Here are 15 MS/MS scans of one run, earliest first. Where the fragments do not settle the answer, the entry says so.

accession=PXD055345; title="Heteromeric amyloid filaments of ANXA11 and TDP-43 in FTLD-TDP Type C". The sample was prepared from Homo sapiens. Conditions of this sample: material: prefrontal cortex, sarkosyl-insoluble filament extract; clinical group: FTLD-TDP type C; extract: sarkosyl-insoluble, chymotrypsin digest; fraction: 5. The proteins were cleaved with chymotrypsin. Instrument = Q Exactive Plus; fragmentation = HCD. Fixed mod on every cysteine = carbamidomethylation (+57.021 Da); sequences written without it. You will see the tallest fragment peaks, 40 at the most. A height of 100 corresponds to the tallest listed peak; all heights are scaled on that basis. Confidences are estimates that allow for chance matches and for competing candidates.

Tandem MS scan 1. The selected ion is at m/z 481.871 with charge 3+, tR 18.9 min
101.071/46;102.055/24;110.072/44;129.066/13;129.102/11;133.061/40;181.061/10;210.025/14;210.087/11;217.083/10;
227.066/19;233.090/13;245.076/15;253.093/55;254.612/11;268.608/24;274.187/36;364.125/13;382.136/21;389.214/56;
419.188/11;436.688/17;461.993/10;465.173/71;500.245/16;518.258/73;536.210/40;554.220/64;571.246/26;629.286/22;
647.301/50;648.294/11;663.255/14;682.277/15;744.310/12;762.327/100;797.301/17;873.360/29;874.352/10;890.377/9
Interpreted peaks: 274.187 y2 | 389.214 y3 | 518.258 y4 | 647.301 y5 | 762.327 y6 | 890.377 y7 | 253.093 b2 | 382.136 b3 | 554.220 b5 | 682.277 b6 | 797.301 b7 | 500.245 y4-H2O | 629.286 y5-H2O | 744.310 y6-H2O | 873.360 y7-NH3 | 436.688 y7-H2O^2 | 364.125 b3-H2O | 465.173 b4-H2O | 233.090 b4-H2O^2 | 536.210 b5-H2O | 268.608 b5-H2O^2 | 217.083 int(DE-CO) | 227.066 int(DE-H2O) | 245.076 int(DE) | 101.071 immonium Q | 102.055 immonium E | 110.072 immonium H
Peptide: HDETAQDEEDRV, near certain
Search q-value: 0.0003
Protein match: Pleckstrin homology domain-containing family B member 1 (PLEKHB1, Q9UF11)
Species: Homo sapiens
Peptide ends: one end was not made by the enzyme

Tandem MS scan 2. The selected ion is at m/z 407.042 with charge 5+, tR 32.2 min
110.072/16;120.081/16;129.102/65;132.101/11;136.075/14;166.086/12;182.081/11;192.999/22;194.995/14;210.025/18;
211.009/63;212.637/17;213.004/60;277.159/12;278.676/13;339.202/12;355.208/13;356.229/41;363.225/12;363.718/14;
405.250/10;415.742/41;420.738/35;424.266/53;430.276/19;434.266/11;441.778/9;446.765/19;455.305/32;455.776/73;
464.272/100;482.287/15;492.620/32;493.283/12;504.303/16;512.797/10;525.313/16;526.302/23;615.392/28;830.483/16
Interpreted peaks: 132.101 y1 | 430.276 y4 | 615.392 y6 | 830.483 y8 | 415.742 y8^2 | 464.272 y9^2 | 512.797 y10^2 | 492.620 y14^3 | 526.302 y15^3 | 356.229 b3 | 278.676 b5^2 | 405.250 b7^2 | 455.776 b8^2 | 504.303 b9^2 | 363.718 y7-NH3^2 | 339.202 b3-NH3 | 355.208 int(TPR)
Peptide: KNIVTPRTPPPSQGKGR[Dimethyl]GL, very likely
Protein match: Myelin basic protein (MBP, P02686)
Species: Homo sapiens

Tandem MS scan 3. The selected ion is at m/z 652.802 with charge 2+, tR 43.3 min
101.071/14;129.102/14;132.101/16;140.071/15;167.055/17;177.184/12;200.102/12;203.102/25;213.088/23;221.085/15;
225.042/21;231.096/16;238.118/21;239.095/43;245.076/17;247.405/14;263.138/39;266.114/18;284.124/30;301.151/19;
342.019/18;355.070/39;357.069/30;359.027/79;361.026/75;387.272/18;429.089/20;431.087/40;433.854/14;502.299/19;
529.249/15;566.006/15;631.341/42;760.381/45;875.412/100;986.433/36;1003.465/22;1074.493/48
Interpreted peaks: 132.101 y1 | 387.272 y3 | 502.299 y4 | 631.341 y5 | 760.381 y6 | 875.412 y7 | 1003.465 y8 | 1074.493 y9 | 231.096 b2 | 986.433 y8-NH3 | 529.249 y9-NH3^2 | 213.088 b2-H2O | 284.124 b3-H2O | 203.102 a2 | 200.102 int(AQ) | 245.076 int(DE) | 301.151 int(TAQ) | 101.071 immonium Q
Peptide: ETAQDEEDRVL, near certain
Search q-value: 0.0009
Protein match: Pleckstrin homology domain-containing family B member 1 (PLEKHB1, Q9UF11)
Species: Homo sapiens
Peptide ends: one end was not made by the enzyme

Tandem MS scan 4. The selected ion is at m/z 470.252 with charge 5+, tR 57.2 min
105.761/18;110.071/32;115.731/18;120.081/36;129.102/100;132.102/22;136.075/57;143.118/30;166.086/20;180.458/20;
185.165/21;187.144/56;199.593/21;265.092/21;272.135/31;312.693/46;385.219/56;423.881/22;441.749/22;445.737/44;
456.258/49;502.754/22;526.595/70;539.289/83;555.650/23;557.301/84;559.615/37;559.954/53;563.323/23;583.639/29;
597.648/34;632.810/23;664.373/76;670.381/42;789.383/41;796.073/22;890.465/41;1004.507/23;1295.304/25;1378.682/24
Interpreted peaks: 563.323 y4 | 664.373 y5 | 890.465 y7 | 445.737 y7^2 | 1004.507 y8 | 502.754 y8^2 | 789.383 y13^2 | 526.595 y13^3 | 559.615 y14^3 | 272.135 b2 | 385.219 b3 | 456.258 b4 | 557.301 b5 | 670.381 b6 | 539.289 b5-H2O | 136.075 immonium Y | 559.954 y14^3 M+1
Peptide: RDIATIVADKCVNPETKRPY at M+1, near certain
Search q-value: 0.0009
Protein match: Ribosome maturation protein SBDS (SBDS, Q9Y3A5)
Species: Homo sapiens

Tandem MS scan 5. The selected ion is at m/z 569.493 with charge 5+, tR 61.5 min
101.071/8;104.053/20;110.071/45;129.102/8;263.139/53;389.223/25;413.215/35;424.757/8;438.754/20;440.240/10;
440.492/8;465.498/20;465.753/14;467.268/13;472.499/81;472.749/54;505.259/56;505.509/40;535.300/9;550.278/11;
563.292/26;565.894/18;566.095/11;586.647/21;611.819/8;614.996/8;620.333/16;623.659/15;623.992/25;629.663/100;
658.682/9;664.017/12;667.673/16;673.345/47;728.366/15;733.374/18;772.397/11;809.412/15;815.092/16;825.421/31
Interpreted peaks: 263.139 y2 | 728.366 y6 | 825.421 y7 | 413.215 y7^2 | 472.749 b9^2 | 586.647 b16^3 | 629.663 b17^3 | 673.345 b18^3 | 772.397 b21^3 | 815.092 b22^3 | 565.894 precursor-NH3^5 | 563.292 int(PTVQH) | 101.071 immonium Q | 104.053 immonium M | 110.071 immonium H | 566.095 precursor-NH3^5 M+1
Peptide: SRSSSRSPVRTRGTLEEMPTVQHPF at M+1, very likely
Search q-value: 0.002
Protein match: Dual specificity protein phosphatase 26 (DUSP26, Q9BV47)
Species: Homo sapiens

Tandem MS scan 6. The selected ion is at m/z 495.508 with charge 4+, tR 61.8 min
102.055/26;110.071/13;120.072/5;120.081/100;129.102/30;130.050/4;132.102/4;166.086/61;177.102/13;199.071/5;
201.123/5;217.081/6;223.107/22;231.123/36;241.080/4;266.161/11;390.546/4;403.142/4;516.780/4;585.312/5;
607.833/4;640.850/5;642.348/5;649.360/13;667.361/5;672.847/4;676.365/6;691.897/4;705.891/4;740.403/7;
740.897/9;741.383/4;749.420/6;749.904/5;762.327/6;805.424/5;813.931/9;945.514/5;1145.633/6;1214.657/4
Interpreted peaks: 166.086 y1 | 223.107 y2 | 266.161 b2 | 649.360 b11^2 | 705.891 b12^2 | 749.420 b13^2 | 813.931 b14^2 | 640.850 b11-NH3^2 | 740.403 b13-H2O^2 | 740.897 b13-NH3^2 | 805.424 b14-NH3^2 | 199.071 int(SE-H2O) | 201.123 int(SI) | 217.081 int(SE) | 403.142 int(SEEG) | 102.055 immonium E | 110.071 immonium H | 120.081 immonium F
Peptide: KHPNIVRLHDSISEEGF at M+1, very likely
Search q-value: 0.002

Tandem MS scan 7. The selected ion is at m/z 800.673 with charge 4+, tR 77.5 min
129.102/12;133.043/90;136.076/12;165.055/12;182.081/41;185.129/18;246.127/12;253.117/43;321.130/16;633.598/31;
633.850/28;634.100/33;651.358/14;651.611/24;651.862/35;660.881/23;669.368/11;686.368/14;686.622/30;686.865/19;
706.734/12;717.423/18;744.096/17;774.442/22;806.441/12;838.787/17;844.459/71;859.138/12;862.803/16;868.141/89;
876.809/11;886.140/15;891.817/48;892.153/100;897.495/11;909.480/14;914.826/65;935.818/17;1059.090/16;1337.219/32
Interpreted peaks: 182.081 y1 | 253.117 y2 | 660.881 b12^2 | 717.423 b13^2 | 774.442 b14^2 | 1059.090 b19^2 | 744.096 b20^3 | 844.459 b23^3 | 868.141 b24^3 | 1337.219 b25^2 | 891.817 b25^3 | 133.043 immonium C(cam) | 136.076 immonium Y | 892.153 b25^3 M+1
Peptide: LSKNSKPIHTTILNPHVHVIGEDAACIAY at M+1, very likely
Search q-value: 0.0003
Protein match: Calcium/calmodulin-dependent protein kinase type II subunit gamma (CAMK2G, Q13555)
Species: Homo sapiens

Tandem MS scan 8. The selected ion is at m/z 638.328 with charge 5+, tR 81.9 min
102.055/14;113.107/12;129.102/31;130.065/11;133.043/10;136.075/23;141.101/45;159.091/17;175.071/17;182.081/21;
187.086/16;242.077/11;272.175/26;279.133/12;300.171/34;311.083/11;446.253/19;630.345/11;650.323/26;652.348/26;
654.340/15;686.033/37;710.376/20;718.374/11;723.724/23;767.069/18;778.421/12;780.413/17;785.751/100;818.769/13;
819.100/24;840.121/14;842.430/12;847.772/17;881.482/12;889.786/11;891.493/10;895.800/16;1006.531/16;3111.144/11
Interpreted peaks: 182.081 y1 | 279.133 y2 | 650.323 y5 | 778.421 y6 | 891.493 y7 | 446.253 y7^2 | 1006.531 y8 | 710.376 y12^2 | 652.348 y17^3 | 686.033 y18^3 | 723.724 y19^3 | 785.751 y21^3 | 818.769 y22^3 | 847.772 y23^3 | 895.800 y25^3 | 300.171 b2 | 272.175 a2 | 175.071 int(SS) | 102.055 immonium E | 136.075 immonium Y | 159.091 immonium W | 819.100 y22^3 M+1
Peptide: LWDSGSSVGEITGHNKVINSVDIKQSRPY at M+1, likely / LWDSGSSVGEITGHN[Deamidated]KVINSVDIKQSRPY, long shot / LWDSGSSVGEITGHNKVIN[Deamidated]SVDIKQSRPY, long shot
Deamidation and a 13C precursor both add about 1 Da.
Protein match: WD repeat-containing protein 1 (WDR1, O75083)
Species: Homo sapiens

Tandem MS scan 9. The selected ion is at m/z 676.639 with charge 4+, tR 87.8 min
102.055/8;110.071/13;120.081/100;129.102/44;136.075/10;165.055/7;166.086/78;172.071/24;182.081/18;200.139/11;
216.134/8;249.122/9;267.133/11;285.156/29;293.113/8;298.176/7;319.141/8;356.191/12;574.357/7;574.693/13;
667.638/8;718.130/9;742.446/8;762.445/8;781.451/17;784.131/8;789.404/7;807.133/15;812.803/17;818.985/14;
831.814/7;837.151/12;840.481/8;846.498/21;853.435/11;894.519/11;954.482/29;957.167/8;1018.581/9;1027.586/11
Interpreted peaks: 166.086 y1 | 267.133 y2 | 853.435 y7 | 954.482 y8 | 172.071 b2 | 285.156 b3 | 356.191 b4 | 781.451 b8 | 812.803 b23^3 | 846.498 b24^3 | 249.122 y2-H2O | 200.139 int(AK) | 216.134 int(SK) | 298.176 int(PTV) | 102.055 immonium E | 120.081 immonium F
Peptide: GNLAKPTVIISKKGDIITIRTESTF at M+1, very likely
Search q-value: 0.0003
Protein match: Myelin P2 protein (PMP2, P02689)
Species: Homo sapiens

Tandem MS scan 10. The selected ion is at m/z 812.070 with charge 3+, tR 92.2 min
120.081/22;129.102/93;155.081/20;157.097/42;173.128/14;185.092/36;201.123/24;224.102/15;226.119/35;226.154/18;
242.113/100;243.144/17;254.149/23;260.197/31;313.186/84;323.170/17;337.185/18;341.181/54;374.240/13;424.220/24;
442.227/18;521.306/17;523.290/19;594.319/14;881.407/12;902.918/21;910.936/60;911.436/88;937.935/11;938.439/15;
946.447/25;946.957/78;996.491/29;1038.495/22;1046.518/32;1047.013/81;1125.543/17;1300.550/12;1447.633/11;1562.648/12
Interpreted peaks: 260.197 y2 | 374.240 y3 | 521.306 y4 | 910.936 y15^2 | 946.447 y16^2 | 1046.518 y18^2 | 185.092 b2 | 242.113 b3 | 341.181 b4 | 442.227 b5 | 937.935 y16-NH3^2 | 224.102 b3-H2O | 323.170 b4-H2O | 424.220 b5-H2O | 523.290 b6-H2O | 594.319 b7-H2O | 157.097 a2 | 313.186 a4 | 155.081 int(PG) | 173.128 int(VT-CO) | 201.123 int(VT) | 243.144 int(NK) | 254.149 int(PGV) | 120.081 immonium F | 911.436 y15^2 M+1 | 938.439 y16-NH3^2 M+1 | 946.957 y16^2 M+1 | 1047.013 y18^2 M+1
Peptide: SPGVTVAPEMCPIRATEDFNKL at M+2, very likely
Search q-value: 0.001
Protein match: Fibrillin-1 (FBN1, P35555)
Species: Homo sapiens

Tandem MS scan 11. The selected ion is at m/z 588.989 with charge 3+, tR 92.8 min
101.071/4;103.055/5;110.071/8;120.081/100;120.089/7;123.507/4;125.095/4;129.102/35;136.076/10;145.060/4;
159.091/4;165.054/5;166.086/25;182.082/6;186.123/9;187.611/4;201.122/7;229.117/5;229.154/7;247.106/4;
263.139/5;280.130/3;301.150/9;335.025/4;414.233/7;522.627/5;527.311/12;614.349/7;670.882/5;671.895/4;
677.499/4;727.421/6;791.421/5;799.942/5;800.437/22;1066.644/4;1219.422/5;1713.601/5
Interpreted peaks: 166.086 y1 | 280.130 y2 | 186.123 b2 | 301.150 b3 | 414.233 b4 | 527.311 b5 | 614.349 b11^2 | 799.942 b15^2 | 791.421 b15-NH3^2 | 145.060 int(SG) | 201.122 int(LS) | 229.117 int(DL) | 120.081 immonium F | 800.437 b15^2 M+1
Peptide: GKDLIKDLKSELSGNF at M+1, near certain
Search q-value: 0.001
Protein match: Annexin A11 (ANXA11, P50995)
Species: Homo sapiens

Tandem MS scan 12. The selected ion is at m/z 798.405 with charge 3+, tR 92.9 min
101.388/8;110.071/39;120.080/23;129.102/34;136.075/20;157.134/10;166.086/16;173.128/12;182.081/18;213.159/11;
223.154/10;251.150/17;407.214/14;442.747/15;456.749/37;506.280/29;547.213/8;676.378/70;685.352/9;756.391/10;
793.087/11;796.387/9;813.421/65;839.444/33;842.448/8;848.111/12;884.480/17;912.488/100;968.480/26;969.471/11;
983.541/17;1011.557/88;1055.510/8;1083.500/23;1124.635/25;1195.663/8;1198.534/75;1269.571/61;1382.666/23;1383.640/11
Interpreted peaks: 166.086 y1 | 676.378 y6 | 839.444 y7 | 968.480 y8 | 1083.500 y9 | 1198.534 y10 | 1269.571 y11 | 1382.666 y12 | 685.352 b6 | 756.391 b7 | 813.421 b8 | 407.214 b8^2 | 912.488 b9 | 456.749 b9^2 | 1011.557 b10 | 506.280 b10^2 | 1124.635 b11 | 1195.663 b12 | 120.080 b2-NH3^2 | 796.387 b8-NH3 | 213.159 int(VI) | 136.075 immonium Y
Peptide: VRNDSLAGVVIADN[Deamidated]EYPSRVAF, near certain
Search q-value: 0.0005
Protein match: Synaptobrevin homolog YKT6 (YKT6, O15498)
Species: Homo sapiens

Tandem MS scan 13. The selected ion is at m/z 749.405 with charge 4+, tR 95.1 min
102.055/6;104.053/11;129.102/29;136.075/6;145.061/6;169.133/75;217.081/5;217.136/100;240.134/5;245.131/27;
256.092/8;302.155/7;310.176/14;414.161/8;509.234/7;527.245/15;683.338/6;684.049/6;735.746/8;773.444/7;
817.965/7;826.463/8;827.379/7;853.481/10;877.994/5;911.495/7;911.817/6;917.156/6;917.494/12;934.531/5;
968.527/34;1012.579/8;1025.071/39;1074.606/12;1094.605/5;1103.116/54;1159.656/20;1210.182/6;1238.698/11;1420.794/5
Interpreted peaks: 310.176 y2 | 1420.794 y11 | 817.965 y13^2 | 853.481 y14^2 | 968.527 y16^2 | 1025.071 y17^2 | 1074.606 y18^2 | 1103.116 y19^2 | 735.746 y19^3 | 1159.656 y20^2 | 773.444 y20^3 | 1210.182 y21^2 | 1238.698 y22^2 | 917.156 y25^3 | 245.131 b2 | 302.155 b3 | 1094.605 y19-NH3^2 | 217.136 a2 | 145.061 int(GS) | 217.081 int(SE) | 102.055 immonium E | 104.053 immonium M | 136.075 immonium Y | 917.494 y25^3 M+1
Peptide: IMGSEGTLGVITEATIKIRPVPEYQKY at M+1, near certain
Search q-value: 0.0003
Protein match: Alkyldihydroxyacetonephosphate synthase, peroxisomal (AGPS, O00116)
Species: Homo sapiens

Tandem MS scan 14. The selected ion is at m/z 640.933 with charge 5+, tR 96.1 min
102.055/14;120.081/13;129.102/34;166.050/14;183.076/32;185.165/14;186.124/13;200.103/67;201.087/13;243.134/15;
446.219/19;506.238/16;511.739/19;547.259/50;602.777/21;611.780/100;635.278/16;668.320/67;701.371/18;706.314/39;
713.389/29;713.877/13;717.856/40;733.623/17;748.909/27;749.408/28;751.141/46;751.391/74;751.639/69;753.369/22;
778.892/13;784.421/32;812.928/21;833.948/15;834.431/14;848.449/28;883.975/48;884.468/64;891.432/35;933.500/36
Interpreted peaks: 506.238 y4 | 635.278 y5 | 706.314 y6 | 891.432 y8 | 446.219 y8^2 | 511.739 y9^2 | 547.259 y10^2 | 611.780 y11^2 | 668.320 y12^2 | 717.856 y13^2 | 753.369 y14^2 | 200.103 b2 | 812.928 b15^2 | 848.449 b16^2 | 883.975 b17^2 | 933.500 b18^2 | 602.777 y11-H2O^2 | 183.076 b2-NH3 | 186.124 int(GK) | 201.087 int(AE) | 243.134 int(IE) | 102.055 immonium E
Peptide: AQAEAEKIRKIGEAEAAVIEAMGKAEAERM, very likely
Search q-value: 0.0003
Protein match: Flotillin-2 (FLOT2, Q14254)
Species: Homo sapiens
Peptide ends: one end was not made by the enzyme

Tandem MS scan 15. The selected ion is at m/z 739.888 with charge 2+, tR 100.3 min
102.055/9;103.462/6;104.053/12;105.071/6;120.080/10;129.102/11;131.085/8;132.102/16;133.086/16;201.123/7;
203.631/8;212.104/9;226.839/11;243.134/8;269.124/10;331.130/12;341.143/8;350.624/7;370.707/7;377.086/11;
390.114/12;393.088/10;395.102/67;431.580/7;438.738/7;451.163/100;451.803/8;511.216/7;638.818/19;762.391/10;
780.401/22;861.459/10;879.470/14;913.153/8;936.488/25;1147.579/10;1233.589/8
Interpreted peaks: 132.102 y1 | 780.401 b5 | 879.470 b6 | 936.488 b7 | 1147.579 b9 | 638.818 b10^2 | 762.391 b5-H2O | 861.459 b6-H2O | 269.124 int(GPN) | 341.143 int(PNE) | 102.055 immonium E
Peptide: [Myristoyl]-GNCHTVGPNEAL, likely